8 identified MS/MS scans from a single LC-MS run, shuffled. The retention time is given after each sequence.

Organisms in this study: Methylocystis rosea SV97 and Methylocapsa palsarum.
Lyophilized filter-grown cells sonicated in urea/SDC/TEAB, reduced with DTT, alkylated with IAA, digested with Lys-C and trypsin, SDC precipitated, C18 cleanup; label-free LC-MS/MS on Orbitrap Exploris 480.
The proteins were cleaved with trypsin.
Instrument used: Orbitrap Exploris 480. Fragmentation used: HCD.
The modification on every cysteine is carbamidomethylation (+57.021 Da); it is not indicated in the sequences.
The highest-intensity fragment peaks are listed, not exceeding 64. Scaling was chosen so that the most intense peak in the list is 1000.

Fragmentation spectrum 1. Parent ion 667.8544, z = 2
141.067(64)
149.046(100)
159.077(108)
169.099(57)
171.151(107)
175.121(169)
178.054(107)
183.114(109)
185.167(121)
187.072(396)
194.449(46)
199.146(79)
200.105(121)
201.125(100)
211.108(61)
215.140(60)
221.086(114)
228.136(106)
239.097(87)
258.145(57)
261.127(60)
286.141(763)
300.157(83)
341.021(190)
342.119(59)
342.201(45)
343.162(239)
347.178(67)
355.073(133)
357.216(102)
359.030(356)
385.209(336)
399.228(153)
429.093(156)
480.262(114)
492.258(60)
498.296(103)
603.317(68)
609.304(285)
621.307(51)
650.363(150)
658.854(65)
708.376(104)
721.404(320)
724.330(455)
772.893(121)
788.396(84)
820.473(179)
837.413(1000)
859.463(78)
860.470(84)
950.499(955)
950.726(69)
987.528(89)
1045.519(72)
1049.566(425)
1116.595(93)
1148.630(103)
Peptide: GEVVIIDEFTGR - 99%
Peak labels: 159.077 -> a2+ | 171.151 -> int. VV-CO | 175.121 -> y1+ | 187.072 -> b2+ | 199.146 -> int. VV | 258.145 -> a3+ | 286.141 -> b3+ | 357.216 -> a4+ | 385.209 -> b4+ | 480.262 -> y4+ | 498.296 -> b5+ | 609.304 -> y5+ | 658.854 -> precursor-H2O++ | 724.330 -> y6+ | 837.413 -> y7+ | 950.499 -> y8+ | 1049.566 -> y9+ | 1148.630 -> y10+
tR = 35.3 min

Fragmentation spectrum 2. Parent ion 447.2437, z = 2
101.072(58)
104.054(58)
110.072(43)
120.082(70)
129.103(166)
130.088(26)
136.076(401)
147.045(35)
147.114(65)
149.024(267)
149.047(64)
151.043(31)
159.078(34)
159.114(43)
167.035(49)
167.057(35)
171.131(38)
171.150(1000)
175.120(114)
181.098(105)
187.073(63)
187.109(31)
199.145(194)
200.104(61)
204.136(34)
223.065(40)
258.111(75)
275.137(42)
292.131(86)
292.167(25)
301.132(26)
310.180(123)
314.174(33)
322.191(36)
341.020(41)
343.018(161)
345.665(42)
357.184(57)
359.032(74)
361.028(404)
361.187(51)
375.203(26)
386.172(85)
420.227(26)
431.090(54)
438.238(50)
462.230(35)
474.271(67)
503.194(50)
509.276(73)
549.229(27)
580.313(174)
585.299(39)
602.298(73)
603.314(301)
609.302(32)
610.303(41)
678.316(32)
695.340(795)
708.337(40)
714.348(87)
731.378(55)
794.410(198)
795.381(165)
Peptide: VVDAAQYK - 99%
Peak labels: 101.072 -> Imm-Q | 129.103 -> y1-H2O+ | 130.088 -> y1-NH3+ | 136.076 -> Imm-Y | 147.114 -> y1+ | 159.078 -> int. DA-CO | 171.150 -> a2+ | 187.073 -> int. DA | 199.145 -> b2+ | 200.104 -> int. AQ | 258.111 -> int. DAA | 292.131 -> int. QY | 292.167 -> y2-H2O+ | 310.180 -> y2+ | 314.174 -> b3+ | 386.172 -> int. DAAQ | 420.227 -> y3-H2O+ | 438.238 -> y3+ | 509.276 -> y4+ | 580.313 -> y5+ | 678.316 -> y6-NH3+ | 695.340 -> y6+ | 794.410 -> y7+
tR = 13.7 min

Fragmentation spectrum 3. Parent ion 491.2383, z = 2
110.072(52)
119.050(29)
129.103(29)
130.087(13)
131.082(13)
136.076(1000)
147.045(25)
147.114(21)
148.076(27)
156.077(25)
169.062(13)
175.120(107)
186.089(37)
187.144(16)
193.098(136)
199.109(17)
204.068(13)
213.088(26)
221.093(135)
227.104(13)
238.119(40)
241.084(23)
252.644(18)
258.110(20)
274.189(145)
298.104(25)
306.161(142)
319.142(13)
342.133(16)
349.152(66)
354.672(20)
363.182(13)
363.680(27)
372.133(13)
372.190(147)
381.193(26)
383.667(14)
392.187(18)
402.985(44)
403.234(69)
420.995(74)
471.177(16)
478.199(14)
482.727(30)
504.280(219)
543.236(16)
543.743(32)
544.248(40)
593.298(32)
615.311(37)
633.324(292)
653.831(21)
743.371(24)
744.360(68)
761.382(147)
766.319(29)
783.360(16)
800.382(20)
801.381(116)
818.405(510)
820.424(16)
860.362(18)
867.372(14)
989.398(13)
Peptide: YGQETEVR - 99%
Peak labels: 136.076 -> Imm-Y | 175.120 -> y1+ | 186.089 -> int. GQ | 193.098 -> a2+ | 221.093 -> b2+ | 252.644 -> y4++ | 258.110 -> int. QE | 274.189 -> y2+ | 349.152 -> b3+ | 372.190 -> y6-H2O++ | 381.193 -> y6++ | 403.234 -> y3+ | 478.199 -> b4+ | 482.727 -> precursor-NH3++ | 504.280 -> y4+ | 615.311 -> y5-H2O+ | 633.324 -> y5+ | 743.371 -> y6-H2O+ | 744.360 -> y6-NH3+ | 761.382 -> y6+ | 801.381 -> y7-NH3+ | 818.405 -> y7+
tR = 12.0 min

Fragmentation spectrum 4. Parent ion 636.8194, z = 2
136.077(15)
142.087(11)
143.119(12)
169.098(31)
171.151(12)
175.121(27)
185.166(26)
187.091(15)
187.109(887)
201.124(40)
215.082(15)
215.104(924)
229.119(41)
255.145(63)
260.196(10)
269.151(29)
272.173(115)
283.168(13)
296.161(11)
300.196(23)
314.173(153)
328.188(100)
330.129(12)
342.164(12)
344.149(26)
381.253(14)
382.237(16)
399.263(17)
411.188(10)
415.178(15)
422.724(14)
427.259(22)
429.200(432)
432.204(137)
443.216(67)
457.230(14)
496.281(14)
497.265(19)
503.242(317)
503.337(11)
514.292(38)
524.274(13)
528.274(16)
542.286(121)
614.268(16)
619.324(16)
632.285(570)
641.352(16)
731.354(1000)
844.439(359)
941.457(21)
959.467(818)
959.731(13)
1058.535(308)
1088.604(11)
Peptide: DVVDIVEACPR - 99%
Peak labels: 175.121 -> y1+ | 187.109 -> a2+ | 201.124 -> int. DI-CO | 215.104 -> b2+ | 229.119 -> int. DI | 255.145 -> y2-NH3+ | 272.173 -> y2+ | 296.161 -> b3-H2O+ | 314.173 -> b3+ | 328.188 -> int. VDI | 411.188 -> b4-H2O+ | 415.178 -> y3-NH3+ | 422.724 -> y7++ | 427.259 -> int. VVDI | 429.200 -> b4+ | 432.204 -> y3+ | 457.230 -> int. DIVE | 503.242 -> y4+ | 514.292 -> a5+ | 524.274 -> b5-H2O+ | 542.286 -> b5+ | 632.285 -> y5+ | 641.352 -> b6+ | 731.354 -> y6+ | 844.439 -> y7+ | 941.457 -> y8-H2O+ | 959.467 -> y8+ | 1058.535 -> y9+
tR = 32.5 min

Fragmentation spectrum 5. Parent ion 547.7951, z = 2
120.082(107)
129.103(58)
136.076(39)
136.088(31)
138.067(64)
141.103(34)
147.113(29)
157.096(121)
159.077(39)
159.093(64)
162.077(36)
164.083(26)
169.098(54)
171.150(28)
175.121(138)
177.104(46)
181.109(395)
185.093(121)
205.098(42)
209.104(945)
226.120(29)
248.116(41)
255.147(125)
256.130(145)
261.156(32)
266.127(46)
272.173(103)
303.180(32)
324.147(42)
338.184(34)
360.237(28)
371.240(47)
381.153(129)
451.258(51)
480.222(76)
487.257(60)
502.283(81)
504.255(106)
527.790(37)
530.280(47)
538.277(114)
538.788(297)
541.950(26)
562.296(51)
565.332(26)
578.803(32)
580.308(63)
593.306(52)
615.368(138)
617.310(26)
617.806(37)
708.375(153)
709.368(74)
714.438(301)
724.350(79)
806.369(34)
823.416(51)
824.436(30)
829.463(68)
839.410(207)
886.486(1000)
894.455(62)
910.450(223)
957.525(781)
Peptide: HAGDVMLVPR - 95%
Peak labels: 175.121 -> y1+ | 181.109 -> a2+ | 209.104 -> b2+ | 248.116 -> b3-H2O+ | 255.147 -> y2-NH3+ | 266.127 -> b3+ | 272.173 -> y2+ | 371.240 -> y3+ | 381.153 -> b4+ | 480.222 -> b5+ | 538.788 -> precursor-H2O++ | 615.368 -> y5+ | 714.438 -> y6+ | 724.350 -> b7+ | 823.416 -> b8+ | 829.463 -> y7+ | 886.486 -> y8+ | 957.525 -> y9+
tR = 21.7 min

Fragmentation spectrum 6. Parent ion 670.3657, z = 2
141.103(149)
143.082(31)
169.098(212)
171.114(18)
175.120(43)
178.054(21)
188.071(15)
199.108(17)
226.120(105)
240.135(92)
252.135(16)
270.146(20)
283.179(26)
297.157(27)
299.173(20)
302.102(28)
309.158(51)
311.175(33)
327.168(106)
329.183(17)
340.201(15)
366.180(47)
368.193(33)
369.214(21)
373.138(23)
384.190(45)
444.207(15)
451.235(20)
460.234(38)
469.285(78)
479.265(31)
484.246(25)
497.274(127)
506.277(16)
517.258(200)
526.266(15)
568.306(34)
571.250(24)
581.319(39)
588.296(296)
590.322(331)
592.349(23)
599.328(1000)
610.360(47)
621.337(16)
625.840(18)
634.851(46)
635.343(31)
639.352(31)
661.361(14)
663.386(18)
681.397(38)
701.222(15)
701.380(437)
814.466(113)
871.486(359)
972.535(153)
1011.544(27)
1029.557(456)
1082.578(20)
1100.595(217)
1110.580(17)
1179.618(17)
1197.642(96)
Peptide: AAPAGTGIIAGGPMR - 99%
Peak labels: 141.103 -> int. AP-CO | 143.082 -> b2+ | 169.098 -> int. AP | 171.114 -> int. GI | 175.120 -> y1+ | 226.120 -> int. PAG | 240.135 -> b3+ | 283.179 -> a4+ | 297.157 -> int. APAG | 299.173 -> int. IAGG | 311.175 -> b4+ | 327.168 -> int. PAGT | 329.183 -> int. GTGI | 340.201 -> a5+ | 368.193 -> b5+ | 384.190 -> int. PAGTG | 451.235 -> b6-H2O+ | 460.234 -> y4+ | 497.274 -> int. PAGTGI | 506.277 -> y11-H2O++ | 517.258 -> y5+ | 526.266 -> b7+ | 588.296 -> y6+ | 590.322 -> y13-H2O++ | 599.328 -> y13++ | 621.337 -> b8-H2O+ | 625.840 -> y14-H2O++ | 634.851 -> y14++ | 639.352 -> b8+ | 661.361 -> precursor-H2O++ | 701.380 -> y7+ | 814.466 -> y8+ | 871.486 -> y9+ | 972.535 -> y10+ | 1011.544 -> y11-H2O+ | 1029.557 -> y11+ | 1082.578 -> y12-H2O+ | 1100.595 -> y12+ | 1197.642 -> y13+
tR = 27.7 min

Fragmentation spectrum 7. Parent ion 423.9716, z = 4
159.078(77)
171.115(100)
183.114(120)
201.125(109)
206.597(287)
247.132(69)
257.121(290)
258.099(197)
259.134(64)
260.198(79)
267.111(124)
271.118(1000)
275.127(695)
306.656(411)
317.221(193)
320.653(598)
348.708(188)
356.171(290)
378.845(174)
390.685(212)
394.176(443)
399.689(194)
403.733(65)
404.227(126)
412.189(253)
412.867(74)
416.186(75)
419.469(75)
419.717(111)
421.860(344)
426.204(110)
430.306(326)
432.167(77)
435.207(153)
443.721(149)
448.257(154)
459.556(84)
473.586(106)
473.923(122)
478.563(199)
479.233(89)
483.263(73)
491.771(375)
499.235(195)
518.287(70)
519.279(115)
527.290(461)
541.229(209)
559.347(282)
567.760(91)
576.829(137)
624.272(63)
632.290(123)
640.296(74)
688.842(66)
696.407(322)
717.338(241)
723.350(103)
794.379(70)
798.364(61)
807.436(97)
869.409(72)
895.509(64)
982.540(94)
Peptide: HHHEVASAQHELGLK - 99%
Peak labels: 159.078 -> int. AS | 171.115 -> int. VA | 206.597 -> b3++ | 247.132 -> a2+ | 257.121 -> b2-H2O+ | 260.198 -> y2+ | 267.111 -> int. HE | 271.118 -> b4++ | 275.127 -> b2+ | 317.221 -> y3+ | 320.653 -> b5++ | 348.708 -> y6++ | 356.171 -> b6++ | 378.845 -> b10+++ | 390.685 -> b7-H2O++ | 394.176 -> b3-H2O+ | 399.689 -> b7++ | 403.733 -> y7-H2O++ | 404.227 -> y7-NH3++ | 412.189 -> b3+ | 419.469 -> precursor-H2O++++ | 419.717 -> precursor-NH3++++ | 421.860 -> b11+++ | 426.204 -> b8-H2O++ | 430.306 -> y4+ | 435.207 -> b8++ | 448.257 -> y8++ | 459.556 -> b12+++ | 473.586 -> y13+++ | 473.923 -> y13+++ isotope | 478.563 -> b13+++ | 483.263 -> y9-NH3++ | 491.771 -> y9++ | 499.235 -> b9++ | 518.287 -> y10-H2O++ | 519.279 -> y14+++ | 527.290 -> y10++ | 541.229 -> b4+ | 559.347 -> y5+ | 567.760 -> b10++ | 576.829 -> y11++ | 632.290 -> b11++ | 640.296 -> b5+ | 688.842 -> b12++ | 696.407 -> y6+ | 717.338 -> b13++ | 798.364 -> b7+ | 807.436 -> y7-NH3+ | 869.409 -> b8+ | 895.509 -> y8+ | 982.540 -> y9+
tR = 11.1 min

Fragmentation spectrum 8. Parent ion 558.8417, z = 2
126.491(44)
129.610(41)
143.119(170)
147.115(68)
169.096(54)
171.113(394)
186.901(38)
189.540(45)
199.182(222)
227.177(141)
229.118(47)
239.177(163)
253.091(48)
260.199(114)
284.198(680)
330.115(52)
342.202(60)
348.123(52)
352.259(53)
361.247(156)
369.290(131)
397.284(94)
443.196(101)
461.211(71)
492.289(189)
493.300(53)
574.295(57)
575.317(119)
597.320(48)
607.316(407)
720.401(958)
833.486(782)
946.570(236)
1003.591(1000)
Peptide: IGLLLDMTLK - 99%
Peak labels: 143.119 -> a2+ | 147.115 -> y1+ | 171.113 -> b2+ | 199.182 -> int. LL-CO | 227.177 -> int. LL | 229.118 -> int. LD | 260.199 -> y2+ | 284.198 -> b3+ | 330.115 -> int. DMT-H2O | 342.202 -> int. LLD | 348.123 -> int. DMT | 361.247 -> y3+ | 369.290 -> a4+ | 397.284 -> b4+ | 461.211 -> int. LDMT | 492.289 -> y4+ | 493.300 -> y9-H2O++ | 607.316 -> y5+ | 720.401 -> y6+ | 833.486 -> y7+ | 946.570 -> y8+ | 1003.591 -> y9+
tR = 40.0 min